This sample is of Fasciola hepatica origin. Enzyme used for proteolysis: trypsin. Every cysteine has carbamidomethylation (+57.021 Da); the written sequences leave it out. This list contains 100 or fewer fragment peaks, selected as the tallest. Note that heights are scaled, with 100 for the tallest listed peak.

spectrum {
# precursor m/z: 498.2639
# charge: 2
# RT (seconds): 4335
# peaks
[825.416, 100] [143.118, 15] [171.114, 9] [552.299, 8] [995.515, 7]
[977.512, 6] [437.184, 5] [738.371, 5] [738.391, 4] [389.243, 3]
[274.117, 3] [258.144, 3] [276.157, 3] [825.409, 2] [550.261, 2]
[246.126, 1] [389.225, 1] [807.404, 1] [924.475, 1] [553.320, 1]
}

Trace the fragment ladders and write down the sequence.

Precursor: m/z 498.2639; charge: 2+; neutral mass: 994.513 Da.

We read the y series from the C-terminus, starting from water plus a proton (19.018):
y2 276.157: +257.139 = a gap (could be E + K, or R + T, in either order)
y3 389.243: +113.086 = L/I
y4 552.299: +163.056 = Y
y5 738.391: +186.092 = W
y6 825.416: +87.025 = S
y7 924.475: +99.059 = V
Going from the last y ion to the whole peptide (MH+): 71.05 = A

The b ions, taken from the N-terminus, build up from a proton (1.007):
b2 171.114: +170.107 = a gap (could be A + V, or G + L/I, in either order)
b3 258.144: +87.030 = S

Combined: AVSWYL(257.139 Da). These steps give only the mass of each gap. I and L are not distinguished.

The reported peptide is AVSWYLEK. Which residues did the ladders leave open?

257.139 = EK (calculated 257.138)
Its calculated mass is 994.512 Da, and the precursor gives 994.513.

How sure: 0.99
Identified fragments: 276.16 y2 | 389.24 y3 | 552.30 y4 | 738.39 y5 | 825.42 y6 | 924.48 y7 | 171.11 b2 | 258.14 b3 | 807.40 y6-H2O | 143.12 a2 | 246.13 int. SW-CO | 274.12 int. SW | 437.18 int. SWY